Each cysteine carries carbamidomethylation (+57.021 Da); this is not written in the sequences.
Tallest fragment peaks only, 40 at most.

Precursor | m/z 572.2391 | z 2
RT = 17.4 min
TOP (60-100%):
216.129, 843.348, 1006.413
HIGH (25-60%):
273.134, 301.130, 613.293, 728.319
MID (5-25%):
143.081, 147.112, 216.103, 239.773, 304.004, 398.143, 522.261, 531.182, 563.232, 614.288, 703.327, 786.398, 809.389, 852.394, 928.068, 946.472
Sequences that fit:
1. HYDDYSSTR - 0.99
PTMs: none | Order not shown by the fragments: Y5-R9
Fragment annotation: 613.29 (y5) | 728.32 (y6) | 843.35 (y7) | 1006.41 (y8) | 301.13 (b2) | 531.18 (b4) | 398.14 (b3-H2O) | 273.13 (a2) | 563.23 (precursor-H2O++)

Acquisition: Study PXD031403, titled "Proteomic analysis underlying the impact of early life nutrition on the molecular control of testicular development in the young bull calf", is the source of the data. Organism(s): Bos taurus. Sample details: material: testes parenchyma. Enzymatic digestion was performed using trypsin. Acquisition details: instrument Q Exactive, fragmentation HCD.